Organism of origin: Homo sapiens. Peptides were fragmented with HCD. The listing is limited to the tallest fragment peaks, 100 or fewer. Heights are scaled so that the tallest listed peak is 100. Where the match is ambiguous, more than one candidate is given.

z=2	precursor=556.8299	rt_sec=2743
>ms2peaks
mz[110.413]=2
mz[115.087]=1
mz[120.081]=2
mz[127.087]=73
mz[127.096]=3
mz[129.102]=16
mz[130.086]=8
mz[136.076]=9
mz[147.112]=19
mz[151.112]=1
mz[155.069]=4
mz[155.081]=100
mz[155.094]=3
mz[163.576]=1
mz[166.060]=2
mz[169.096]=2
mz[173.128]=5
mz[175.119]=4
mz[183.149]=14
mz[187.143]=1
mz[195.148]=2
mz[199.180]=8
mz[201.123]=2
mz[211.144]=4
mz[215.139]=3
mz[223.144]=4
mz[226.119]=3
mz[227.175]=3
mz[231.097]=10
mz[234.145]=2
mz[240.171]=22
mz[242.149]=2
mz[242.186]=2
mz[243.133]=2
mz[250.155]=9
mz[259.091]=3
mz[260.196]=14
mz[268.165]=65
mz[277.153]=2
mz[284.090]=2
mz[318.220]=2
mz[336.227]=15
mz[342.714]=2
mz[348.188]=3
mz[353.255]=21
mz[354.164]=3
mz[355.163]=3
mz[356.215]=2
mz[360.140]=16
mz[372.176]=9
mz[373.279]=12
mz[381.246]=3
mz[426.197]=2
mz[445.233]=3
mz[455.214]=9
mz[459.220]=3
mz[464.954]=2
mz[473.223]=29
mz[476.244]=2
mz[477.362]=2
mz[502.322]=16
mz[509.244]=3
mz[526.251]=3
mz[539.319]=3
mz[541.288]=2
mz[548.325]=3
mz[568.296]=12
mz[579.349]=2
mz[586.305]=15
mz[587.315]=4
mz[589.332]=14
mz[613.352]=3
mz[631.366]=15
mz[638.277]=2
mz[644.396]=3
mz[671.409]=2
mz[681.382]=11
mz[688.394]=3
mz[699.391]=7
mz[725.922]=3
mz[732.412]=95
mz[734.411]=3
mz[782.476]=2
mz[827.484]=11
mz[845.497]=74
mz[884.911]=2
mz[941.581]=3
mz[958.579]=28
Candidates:
1. GPLLTEELIK (0.99)
Modified residues: none
Formula: C51H89N11O16
Mass error: -3.3 ppm
Intensity explained: 77%
Cleavages seen: 8 of 9
Protein: Regulation of nuclear pre-mRNA domain-containing protein 1B (RPRD1B, Q9NQG5)
Protein positions: 173-182
Identified fragments: 147.112 [y1], 260.196 [y2], 373.279 [y3], 502.322 [y4], 631.366 [y5], 732.412 [y6], 845.497 [y7], 958.579 [y8], 155.081 [b2], 268.165 [b3], 381.246 [b4], 129.102 [y1-H2O], 130.086 [y1-NH3], 242.186 [y2-H2O], 613.352 [y5-H2O], 827.484 [y7-H2O], 250.155 [b3-H2O], 127.087 [a2], 240.171 [a3], 353.255 [a4], 183.149 [int(PL-CO)], 187.143 [int(LT-CO)], 199.180 [int(LL-CO)], 211.144 [int(PL)], 215.139 [int(LT)], 227.175 [int(LL)], 231.097 [int(TE)], 243.133 [int(EL)], 259.091 [int(EE)], 354.164 [int(EEL-H2O)], 356.215 [int(ELI)], 360.140 [int(TEE)], 372.176 [int(EEL)], 473.223 [int(LTEE)]